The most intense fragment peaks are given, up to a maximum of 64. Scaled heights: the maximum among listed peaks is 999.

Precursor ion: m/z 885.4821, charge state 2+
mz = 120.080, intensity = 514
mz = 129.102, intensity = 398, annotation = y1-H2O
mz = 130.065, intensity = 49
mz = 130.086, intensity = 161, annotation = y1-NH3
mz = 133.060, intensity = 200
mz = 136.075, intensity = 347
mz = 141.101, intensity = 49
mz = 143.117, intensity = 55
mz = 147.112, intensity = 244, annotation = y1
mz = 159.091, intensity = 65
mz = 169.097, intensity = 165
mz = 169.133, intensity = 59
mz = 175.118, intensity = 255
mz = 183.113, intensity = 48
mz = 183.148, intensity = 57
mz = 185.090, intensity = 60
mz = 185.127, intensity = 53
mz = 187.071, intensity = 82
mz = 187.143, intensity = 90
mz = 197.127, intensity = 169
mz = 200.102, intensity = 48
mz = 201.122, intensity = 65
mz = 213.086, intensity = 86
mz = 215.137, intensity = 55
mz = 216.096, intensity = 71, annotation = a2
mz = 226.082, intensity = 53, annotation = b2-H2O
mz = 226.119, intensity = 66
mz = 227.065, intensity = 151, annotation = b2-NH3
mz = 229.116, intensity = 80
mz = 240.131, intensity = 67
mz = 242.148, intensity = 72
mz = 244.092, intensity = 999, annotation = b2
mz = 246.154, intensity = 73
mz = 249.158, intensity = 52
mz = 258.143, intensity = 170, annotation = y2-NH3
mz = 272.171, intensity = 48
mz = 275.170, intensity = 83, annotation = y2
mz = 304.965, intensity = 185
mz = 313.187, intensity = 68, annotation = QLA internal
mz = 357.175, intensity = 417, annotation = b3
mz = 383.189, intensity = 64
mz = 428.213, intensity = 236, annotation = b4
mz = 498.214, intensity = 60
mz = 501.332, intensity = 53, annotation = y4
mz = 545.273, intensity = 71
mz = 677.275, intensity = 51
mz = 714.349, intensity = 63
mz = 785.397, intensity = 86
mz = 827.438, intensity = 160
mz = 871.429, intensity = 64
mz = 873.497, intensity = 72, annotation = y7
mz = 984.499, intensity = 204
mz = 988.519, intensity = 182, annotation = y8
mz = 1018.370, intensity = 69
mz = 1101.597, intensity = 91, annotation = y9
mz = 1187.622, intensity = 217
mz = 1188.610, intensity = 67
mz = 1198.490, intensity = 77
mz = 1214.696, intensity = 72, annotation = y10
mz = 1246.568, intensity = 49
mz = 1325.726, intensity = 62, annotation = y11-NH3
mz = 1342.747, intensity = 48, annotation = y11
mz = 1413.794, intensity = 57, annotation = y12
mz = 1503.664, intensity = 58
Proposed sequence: DQLAQLLDEKDLLQK - 0.99
Calculated mass: 1768.9571 Da
Error: -4.2 ppm
Explained intensity: 45%
Taxon: Mus musculus
Order not shown by the fragments: D1-Q2, E9-D11

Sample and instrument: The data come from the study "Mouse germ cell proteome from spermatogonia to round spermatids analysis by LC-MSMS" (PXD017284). Sample origin: Mus musculus. The peptides result from digestion with trypsin. The mass spectrometer used was Q Exactive HF, with HCD as the fragmentation method.